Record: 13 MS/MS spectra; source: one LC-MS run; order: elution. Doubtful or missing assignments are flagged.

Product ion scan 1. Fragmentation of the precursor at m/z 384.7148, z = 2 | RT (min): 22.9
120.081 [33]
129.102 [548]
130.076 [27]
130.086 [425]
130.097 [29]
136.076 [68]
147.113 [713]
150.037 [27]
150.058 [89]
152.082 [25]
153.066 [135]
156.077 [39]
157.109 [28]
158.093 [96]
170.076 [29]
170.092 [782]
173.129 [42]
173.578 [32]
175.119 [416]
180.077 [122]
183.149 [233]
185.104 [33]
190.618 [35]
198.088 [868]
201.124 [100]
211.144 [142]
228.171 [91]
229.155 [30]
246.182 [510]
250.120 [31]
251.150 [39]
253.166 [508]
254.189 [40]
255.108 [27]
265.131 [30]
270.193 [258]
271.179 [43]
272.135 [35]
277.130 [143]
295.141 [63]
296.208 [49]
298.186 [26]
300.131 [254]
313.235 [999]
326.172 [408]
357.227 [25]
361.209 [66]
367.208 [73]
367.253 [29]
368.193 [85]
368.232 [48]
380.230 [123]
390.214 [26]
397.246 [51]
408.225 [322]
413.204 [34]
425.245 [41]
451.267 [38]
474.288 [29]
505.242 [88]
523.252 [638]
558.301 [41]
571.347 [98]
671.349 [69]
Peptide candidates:
* QS(-h2o)PIDVK, 0.90
PTMs: dehydration on S2
Bond coverage: 5 of 6
Residues whose order the peaks leave open: Q1-S2
Fragment assignments:
129.10,y1-H2O
130.09,y1-NH3
147.11,y1
170.09,a2
180.08,b2-H2O
183.15,internal PI-CO
198.09,b2
211.14,internal PI
228.17,y2-H2O
229.16,y2-NH3
246.18,y2
277.13,b3-H2O
295.14,b3
326.17,internal PID
361.21,y3
380.23,a4
390.21,b4-H2O
408.23,b4
474.29,y4
505.24,b5-H2O
523.25,b5
571.35,y5

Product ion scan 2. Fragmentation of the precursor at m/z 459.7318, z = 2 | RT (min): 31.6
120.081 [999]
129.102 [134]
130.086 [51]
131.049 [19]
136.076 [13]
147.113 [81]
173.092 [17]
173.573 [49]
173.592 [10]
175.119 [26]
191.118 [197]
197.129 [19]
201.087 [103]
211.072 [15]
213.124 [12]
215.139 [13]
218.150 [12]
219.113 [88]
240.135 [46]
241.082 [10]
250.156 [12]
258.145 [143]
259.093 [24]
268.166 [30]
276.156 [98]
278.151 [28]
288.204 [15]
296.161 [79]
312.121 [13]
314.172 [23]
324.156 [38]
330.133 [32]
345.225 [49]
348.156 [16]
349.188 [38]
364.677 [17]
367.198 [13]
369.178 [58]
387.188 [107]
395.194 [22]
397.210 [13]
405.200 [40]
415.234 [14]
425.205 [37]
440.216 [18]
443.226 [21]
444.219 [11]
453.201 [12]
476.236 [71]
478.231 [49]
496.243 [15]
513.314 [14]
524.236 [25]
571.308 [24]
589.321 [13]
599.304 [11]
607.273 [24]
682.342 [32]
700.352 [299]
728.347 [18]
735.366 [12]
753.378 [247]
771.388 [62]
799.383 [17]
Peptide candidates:
* FAE(-h2o)LAEEK, 0.65
* FAELAEE(-h2o)K, 0.10
* FAELAE(-h2o)EK, 0.10
The peaks do not settle the modification site.
From protein: Odorant-binding protein 1a (Obp1a, Q9D3H2)
Fragment assignments (top candidate):
120.08,F immonium
129.10,y1-H2O
130.09,y1-NH3
147.11,y1
173.09,internal AE-CO
191.12,a2
201.09,internal AE
219.11,b2
241.08,internal EE-H2O
258.15,y2-H2O
259.09,internal EE
276.16,y2
278.15,internal AE(-h2o)L-H2O
296.16,internal AE(-h2o)L
314.17,internal LAE
367.20,internal AE(-h2o)LA
387.19,y3-H2O
405.20,y3
415.23,a4
425.21,internal E(-h2o)LAE
443.23,b4
476.24,y4
571.31,y5-H2O
589.32,y5
682.34,y6-H2O
700.35,y6
753.38,y7-H2O
771.39,y7

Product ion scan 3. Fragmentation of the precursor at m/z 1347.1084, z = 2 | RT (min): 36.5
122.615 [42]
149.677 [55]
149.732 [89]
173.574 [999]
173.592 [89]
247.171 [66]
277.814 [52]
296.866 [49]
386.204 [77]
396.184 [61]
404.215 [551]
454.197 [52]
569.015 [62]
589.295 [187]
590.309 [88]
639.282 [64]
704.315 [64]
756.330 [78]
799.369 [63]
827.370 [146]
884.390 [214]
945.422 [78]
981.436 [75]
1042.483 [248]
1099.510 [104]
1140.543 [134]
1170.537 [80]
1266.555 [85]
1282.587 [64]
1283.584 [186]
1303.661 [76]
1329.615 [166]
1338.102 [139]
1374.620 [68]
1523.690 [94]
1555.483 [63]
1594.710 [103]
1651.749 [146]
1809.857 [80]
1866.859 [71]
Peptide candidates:
* GAP(ox)GDRGEAGPP(ox)GPAGFAGP(ox)P(ox)GADGQP(ox)GAK, 0.35
Fragment assignments:
756.33,b8
799.37,y9-NH3
827.37,b9
884.39,b10
981.44,b11
1042.48,y11
1099.51,y12
1140.54,y25^2
1170.54,y13
1338.10,precursor-H2O^2
1374.62,y15
1523.69,b17
1594.71,b18
1651.75,b19
1809.86,y20
1866.86,y21

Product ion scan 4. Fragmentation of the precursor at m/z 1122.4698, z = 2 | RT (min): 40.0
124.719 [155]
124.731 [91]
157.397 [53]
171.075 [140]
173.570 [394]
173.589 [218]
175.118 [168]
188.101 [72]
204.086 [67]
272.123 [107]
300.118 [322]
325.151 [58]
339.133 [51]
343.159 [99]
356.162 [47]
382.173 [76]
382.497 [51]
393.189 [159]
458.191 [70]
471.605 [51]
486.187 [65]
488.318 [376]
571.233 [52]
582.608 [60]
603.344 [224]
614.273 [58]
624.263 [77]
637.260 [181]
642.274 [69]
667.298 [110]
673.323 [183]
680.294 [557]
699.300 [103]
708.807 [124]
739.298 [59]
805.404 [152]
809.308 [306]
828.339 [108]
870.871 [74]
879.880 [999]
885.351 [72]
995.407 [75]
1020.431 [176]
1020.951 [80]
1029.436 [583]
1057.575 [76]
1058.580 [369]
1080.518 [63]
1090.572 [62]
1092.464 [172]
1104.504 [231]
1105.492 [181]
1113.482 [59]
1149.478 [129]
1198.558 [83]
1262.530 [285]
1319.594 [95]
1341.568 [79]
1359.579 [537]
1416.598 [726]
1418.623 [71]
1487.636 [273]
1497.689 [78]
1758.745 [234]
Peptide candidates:
* GEP(ox)GEP(ox)GTAGPP(ox)GPSVGDEDSMR, 0.75
Fragment assignments:
171.08,internal P(ox)G
175.12,y1
272.12,a3
300.12,b3
325.15,internal GPP(ox)G
339.13,b4-H2O
343.16,internal P(ox)GTA
393.19,y3
486.19,b5
571.23,internal P(ox)GEP(ox)GT
637.26,y5
680.29,y13^2
708.81,y14^2
809.31,y7
828.34,b9
870.87,y18-H2O^2
879.88,y18^2
885.35,b10
995.41,y9
1020.43,y21-H2O^2
1029.44,y21^2
1092.46,y10
1149.48,y11
1262.53,y12
1341.57,y13-H2O
1359.58,y13
1416.60,y14
1487.64,y15
1758.75,y18

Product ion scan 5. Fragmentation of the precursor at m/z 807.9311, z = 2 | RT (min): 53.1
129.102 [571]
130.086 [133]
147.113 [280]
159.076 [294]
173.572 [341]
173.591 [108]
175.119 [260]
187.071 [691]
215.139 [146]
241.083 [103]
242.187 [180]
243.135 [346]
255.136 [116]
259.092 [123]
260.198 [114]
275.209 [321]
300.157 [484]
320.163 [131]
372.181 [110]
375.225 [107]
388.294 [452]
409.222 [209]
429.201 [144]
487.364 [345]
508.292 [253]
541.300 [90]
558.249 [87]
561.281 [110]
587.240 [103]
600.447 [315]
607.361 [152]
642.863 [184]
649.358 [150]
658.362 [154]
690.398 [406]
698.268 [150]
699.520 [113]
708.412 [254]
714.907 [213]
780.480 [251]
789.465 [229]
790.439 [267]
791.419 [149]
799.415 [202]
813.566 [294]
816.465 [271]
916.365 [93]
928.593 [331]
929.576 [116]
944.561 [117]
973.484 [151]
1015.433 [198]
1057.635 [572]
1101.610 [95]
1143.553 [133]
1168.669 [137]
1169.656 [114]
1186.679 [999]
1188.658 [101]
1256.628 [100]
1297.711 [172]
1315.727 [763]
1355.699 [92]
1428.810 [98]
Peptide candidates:
* DALEEEDNVLVLKK, 0.99
PTMs: none
Bond coverage: 12 of 13
From protein: Protein disulfide-isomerase (P4hb, P09103)
Peptide ends: one end was not made by the enzyme
Residues whose order the peaks leave open: D1-A2
Fragment assignments:
129.10,y1-H2O
130.09,y1-NH3
147.11,y1
159.08,a2
187.07,b2
215.14,internal LE-CO
241.08,internal EE-H2O
242.19,internal LK
243.14,internal LE
259.09,internal EE
275.21,y2
300.16,b3
372.18,internal LEE
388.29,y3
429.20,b4
487.36,y4
558.25,b5
600.45,y5
649.36,y11-H2O^2
658.36,y11^2
699.52,y6
714.91,y12^2
799.42,precursor-NH3^2
813.57,y7
916.37,b8
928.59,y8
1015.43,b9
1057.64,y9
1168.67,y10-H2O
1169.66,y10-NH3
1186.68,y10
1297.71,y11-H2O
1315.73,y11
1428.81,y12

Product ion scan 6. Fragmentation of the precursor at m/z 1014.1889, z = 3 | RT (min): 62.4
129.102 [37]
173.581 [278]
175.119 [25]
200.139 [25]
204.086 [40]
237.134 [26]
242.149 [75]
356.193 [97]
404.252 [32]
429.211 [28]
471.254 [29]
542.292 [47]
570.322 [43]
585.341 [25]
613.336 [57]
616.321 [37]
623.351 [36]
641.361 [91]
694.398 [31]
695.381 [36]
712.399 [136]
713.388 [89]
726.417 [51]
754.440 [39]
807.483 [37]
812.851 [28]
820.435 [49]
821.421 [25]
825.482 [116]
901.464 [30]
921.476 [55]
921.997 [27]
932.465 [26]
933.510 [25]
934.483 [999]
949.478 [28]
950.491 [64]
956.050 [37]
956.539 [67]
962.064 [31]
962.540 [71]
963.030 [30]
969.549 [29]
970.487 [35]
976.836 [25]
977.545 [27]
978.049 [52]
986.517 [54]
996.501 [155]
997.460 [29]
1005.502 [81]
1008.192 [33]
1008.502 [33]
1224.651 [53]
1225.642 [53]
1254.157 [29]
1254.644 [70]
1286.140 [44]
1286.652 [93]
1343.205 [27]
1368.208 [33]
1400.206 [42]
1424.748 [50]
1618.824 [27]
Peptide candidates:
* IQNIGEQGHM(ox)ALLGHSLGAYISTLDKEK with an M+1 precursor, 0.85
PTMs: oxidation on M10
Bond coverage: 9 of 27
From protein: Pyridoxal-dependent decarboxylase domain-containing protein 1 (Pdxdc1, Q99K01)
Residues whose order the peaks leave open: I1-Q2, G5-L13, G14-H15, S16-L17, G18-Y20, S22-D25, K26-K28
Fragment assignments:
129.10,y1-H2O
242.15,b2
356.19,b3
404.25,y3
820.44,y7
933.51,y8
1008.19,precursor-NH3^3
1224.65,y11
1286.14,y24^2
1286.65,y24^2 13C
1424.75,y13
1618.82,y15

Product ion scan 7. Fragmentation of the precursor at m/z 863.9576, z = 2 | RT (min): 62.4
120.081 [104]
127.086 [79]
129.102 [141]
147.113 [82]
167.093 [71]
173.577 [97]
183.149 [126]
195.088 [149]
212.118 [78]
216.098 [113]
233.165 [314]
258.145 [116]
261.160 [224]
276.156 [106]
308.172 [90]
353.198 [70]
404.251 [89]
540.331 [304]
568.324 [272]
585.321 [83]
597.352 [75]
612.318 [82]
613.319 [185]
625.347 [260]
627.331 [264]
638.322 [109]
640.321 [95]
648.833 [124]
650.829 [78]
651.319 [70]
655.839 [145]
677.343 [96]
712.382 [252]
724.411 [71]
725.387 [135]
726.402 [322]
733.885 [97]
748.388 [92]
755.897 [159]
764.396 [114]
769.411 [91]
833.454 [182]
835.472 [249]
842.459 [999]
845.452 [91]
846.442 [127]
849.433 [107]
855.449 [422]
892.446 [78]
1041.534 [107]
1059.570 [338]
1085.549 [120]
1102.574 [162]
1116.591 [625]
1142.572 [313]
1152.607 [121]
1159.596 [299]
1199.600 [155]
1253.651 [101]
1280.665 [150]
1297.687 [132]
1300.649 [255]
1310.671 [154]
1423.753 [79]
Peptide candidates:
* KRMGPGAASGGERPNLK with an M+1 precursor, 0.50
Fragment assignments:
129.10,y1-H2O
147.11,y1
627.33,b6
655.84,y14^2
769.41,b8
1253.65,y13
1310.67,y14

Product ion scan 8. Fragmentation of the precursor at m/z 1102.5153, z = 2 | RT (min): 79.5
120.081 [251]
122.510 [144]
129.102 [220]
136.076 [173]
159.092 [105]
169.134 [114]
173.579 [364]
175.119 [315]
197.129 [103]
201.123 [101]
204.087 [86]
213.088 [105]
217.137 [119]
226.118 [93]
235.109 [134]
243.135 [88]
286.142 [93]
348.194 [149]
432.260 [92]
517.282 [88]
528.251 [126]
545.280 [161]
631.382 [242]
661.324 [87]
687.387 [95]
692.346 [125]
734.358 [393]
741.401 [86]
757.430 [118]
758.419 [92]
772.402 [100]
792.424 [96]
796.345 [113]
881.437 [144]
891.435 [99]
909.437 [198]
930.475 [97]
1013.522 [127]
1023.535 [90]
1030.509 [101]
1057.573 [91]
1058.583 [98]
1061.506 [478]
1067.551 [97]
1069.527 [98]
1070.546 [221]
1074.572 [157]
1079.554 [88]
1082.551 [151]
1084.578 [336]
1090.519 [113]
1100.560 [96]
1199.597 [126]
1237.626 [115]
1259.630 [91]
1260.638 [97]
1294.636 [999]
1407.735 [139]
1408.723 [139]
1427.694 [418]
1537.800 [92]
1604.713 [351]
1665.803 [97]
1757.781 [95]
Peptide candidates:
* KC(mmts)FIEEIPDETMVIGNYR with an M+1 precursor, 0.90
PTMs: methylthio (MMTS) blocking on C2
Bond coverage: 5 of 17
From protein: Transmembrane emp24 domain-containing protein 9 (Tmed9, Q99KF1)
Residues whose order the peaks leave open: K1-I4, P8-D9, E10-Y17
Fragment assignments:
120.08,F immonium
136.08,Y immonium
175.12,y1
796.35,b6
881.44,y15-NH3^2
891.44,b7-H2O
909.44,b7
1082.55,y9
1294.64,y11
1407.74,y12
1665.80,y14

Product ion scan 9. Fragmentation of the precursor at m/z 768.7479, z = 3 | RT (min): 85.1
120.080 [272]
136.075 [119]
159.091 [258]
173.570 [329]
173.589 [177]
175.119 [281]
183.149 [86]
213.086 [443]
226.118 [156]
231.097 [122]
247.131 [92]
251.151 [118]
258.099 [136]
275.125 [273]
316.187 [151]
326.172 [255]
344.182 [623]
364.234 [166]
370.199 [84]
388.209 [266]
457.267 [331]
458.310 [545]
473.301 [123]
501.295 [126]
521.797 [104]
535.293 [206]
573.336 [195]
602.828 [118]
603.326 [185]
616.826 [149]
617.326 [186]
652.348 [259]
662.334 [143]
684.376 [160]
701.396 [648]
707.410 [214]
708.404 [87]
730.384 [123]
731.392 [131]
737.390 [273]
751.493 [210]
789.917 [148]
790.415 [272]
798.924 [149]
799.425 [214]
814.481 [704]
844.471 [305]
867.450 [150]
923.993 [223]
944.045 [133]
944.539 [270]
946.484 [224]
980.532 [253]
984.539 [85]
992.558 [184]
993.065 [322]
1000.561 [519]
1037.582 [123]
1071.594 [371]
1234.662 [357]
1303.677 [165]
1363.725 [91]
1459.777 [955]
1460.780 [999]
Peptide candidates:
* (carb)-STLLIHHPQYAWLQDLGLR, 0.60
Fragment assignments:
136.08,Y immonium
159.09,W immonium
175.12,y1
226.12,internal PQ
247.13,internal HH-CO
251.15,internal IH
275.13,internal HH
364.23,internal LIH
388.21,internal IHH
458.31,y4
501.30,internal LIHH
573.34,y5
617.33,b10^2
684.38,y6-NH3
701.40,y6
708.40,b6
730.38,y12^2
789.92,y13-H2O^2
790.42,y13-NH3^2
798.92,y13^2
799.43,y13^2 13C
814.48,y7
867.45,y14^2
923.99,y15^2
980.53,y16^2
1000.56,y8
1071.59,y9
1234.66,y10
1459.78,y12
1460.78,y12 13C

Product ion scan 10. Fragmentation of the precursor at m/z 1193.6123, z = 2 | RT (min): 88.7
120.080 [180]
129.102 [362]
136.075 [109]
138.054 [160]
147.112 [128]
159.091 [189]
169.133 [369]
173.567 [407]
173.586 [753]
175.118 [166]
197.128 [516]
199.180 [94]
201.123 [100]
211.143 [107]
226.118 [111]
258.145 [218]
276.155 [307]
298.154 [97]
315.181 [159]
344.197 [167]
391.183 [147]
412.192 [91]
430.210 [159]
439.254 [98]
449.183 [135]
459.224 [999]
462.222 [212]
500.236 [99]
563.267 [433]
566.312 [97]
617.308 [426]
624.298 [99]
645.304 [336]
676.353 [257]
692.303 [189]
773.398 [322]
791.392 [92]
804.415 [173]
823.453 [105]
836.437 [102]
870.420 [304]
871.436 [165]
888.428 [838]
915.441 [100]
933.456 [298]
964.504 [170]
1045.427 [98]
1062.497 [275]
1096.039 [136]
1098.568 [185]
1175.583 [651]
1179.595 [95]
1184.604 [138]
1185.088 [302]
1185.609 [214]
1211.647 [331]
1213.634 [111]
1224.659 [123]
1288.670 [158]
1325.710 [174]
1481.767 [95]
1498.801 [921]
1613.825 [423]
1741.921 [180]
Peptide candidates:
* PVFDWKDPLILEEQLTADEK, 0.99
PTMs: none
Bond coverage: 17 of 19
From protein: Glutaryl-CoA dehydrogenase, mitochondrial (Gcdh, Q60759)
Residues whose order the peaks leave open: P1-V2, P8-L9
Fragment assignments:
120.08,F immonium
129.10,y1-H2O
147.11,y1
159.09,W immonium
169.13,a2
197.13,b2
211.14,internal PL
258.15,y2-H2O
276.16,y2
315.18,internal WK
344.20,b3
391.18,y3
430.21,internal DWK
439.25,internal DPLI
449.18,internal FDW
459.22,b4
462.22,y4
500.24,internal LEEQ
563.27,y5
617.31,a5
645.30,b5
676.35,y6
773.40,b6
804.42,y7
870.42,b7-H2O
888.43,b7
915.44,y8-H2O
933.46,y8
964.50,y16^2
1062.50,y9
1098.57,b9
1175.58,y10
1184.60,precursor-H2O^2
1185.09,precursor-NH3^2
1211.65,b10
1288.67,y11
1481.77,y13-NH3
1498.80,y13
1613.83,y14
1741.92,y15

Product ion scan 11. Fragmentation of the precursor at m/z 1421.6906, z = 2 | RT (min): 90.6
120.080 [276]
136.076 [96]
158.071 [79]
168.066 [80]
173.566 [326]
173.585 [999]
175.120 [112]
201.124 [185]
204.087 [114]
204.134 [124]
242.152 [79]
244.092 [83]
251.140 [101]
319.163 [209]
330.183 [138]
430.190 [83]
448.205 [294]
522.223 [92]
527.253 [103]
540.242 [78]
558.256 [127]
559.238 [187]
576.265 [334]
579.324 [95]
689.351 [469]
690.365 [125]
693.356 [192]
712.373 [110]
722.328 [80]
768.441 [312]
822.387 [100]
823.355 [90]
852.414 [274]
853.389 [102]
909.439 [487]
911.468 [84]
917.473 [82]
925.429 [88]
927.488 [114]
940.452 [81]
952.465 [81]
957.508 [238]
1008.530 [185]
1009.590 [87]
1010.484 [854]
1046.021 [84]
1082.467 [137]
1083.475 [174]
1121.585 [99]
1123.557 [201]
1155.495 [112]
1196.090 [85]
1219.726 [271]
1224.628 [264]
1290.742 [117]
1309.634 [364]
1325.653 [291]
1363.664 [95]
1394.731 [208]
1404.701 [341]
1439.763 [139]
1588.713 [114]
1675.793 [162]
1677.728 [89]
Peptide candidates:
* VTFYVKQNGQC(mmts)SLTTVTGYKQEDGK with an M+2 precursor, 0.85
PTMs: methylthio (MMTS) blocking on C11
Bond coverage: 7 of 24
Residues whose order the peaks leave open: V1-T2, F3-Q10, C11-S12, L13-K20, G24-K25
Fragment assignments:
120.08,F immonium
136.08,Y immonium
201.12,b2
204.13,y2
319.16,y3
330.18,b3-H2O
430.19,y4-H2O
448.21,y4
558.26,y5-H2O
559.24,y5-NH3
576.27,y5
1309.63,y12-NH3
1439.76,y13
1675.79,y15

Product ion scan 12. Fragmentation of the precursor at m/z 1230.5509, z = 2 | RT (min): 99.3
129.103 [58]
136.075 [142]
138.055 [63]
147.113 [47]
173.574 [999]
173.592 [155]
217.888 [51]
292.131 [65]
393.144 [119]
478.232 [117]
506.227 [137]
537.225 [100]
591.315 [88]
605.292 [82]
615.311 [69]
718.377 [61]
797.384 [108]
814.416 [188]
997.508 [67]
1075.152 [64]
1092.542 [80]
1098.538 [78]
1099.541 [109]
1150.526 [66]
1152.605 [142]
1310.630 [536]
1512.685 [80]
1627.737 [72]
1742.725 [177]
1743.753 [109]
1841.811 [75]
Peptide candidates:
* LN(deam)GGYLVDDSDPDTSLFINVC(mmts)R, 0.90
PTMs: deamidation on N2 and methylthio (MMTS) blocking on C21
Bond coverage: 10 of 21
From protein: Cation-independent mannose-6-phosphate receptor (Igf2r, Q07113)
Residues whose order the peaks leave open: L1-Y5, S10-D11, P12-D13, S15-L16, F17-I18, N19-R22
Fragment assignments:
136.08,Y immonium
393.14,internal N(deam)GGY
478.23,a5
506.23,b5
537.23,y4
718.38,b7
797.38,y6
997.51,y8
1098.54,y9
1310.63,y11
1512.69,y13
1627.74,y14
1742.73,y15
1841.81,y16

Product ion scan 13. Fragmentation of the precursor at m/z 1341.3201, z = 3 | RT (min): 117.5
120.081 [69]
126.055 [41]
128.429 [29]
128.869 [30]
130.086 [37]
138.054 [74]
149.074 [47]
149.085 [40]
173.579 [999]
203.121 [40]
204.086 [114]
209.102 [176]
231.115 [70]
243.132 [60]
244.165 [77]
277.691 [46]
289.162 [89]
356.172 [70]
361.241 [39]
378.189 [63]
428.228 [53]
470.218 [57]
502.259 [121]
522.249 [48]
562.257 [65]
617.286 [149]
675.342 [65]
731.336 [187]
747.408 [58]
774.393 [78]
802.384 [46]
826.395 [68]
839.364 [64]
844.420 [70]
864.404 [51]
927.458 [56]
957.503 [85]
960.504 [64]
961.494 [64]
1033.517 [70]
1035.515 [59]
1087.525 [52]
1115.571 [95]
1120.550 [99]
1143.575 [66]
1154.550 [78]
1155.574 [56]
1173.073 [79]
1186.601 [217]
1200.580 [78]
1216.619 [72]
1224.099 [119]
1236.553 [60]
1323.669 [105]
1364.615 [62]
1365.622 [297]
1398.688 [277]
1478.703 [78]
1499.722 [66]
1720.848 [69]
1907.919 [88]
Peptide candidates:
* QLWM(ox)PFSVLDSLNLEEIYNSVQPDPESVVLGTDGGR with an M+1 precursor, 0.40
* QLWMP(ox)FSVLDSLNLEEIYNSVQPDPESVVLGTDGGR with an M+1 precursor, 0.15
* AHFNLDESGVLSLDRVESVFETLVEDSPEEESTLTK, 0.10
Fragment assignments (top candidate):
120.08,F immonium
289.16,y3
428.23,b3
562.26,y6
675.34,y7
960.50,y10
1186.60,y12
1398.69,y14
1499.72,y28-H2O^2

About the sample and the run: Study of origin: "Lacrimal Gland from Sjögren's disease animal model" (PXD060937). The specimen is from Mus musculus. Sample conditions: material: lacrimal gland; strain: BALB/c; health: healthy control; time: 38 weeks of age; extract: urea lysate, S-Trap tryptic digest. The protease used was trypsin. Spectra were acquired by HCD fragmentation; the instrument was Orbitrap Fusion ETD.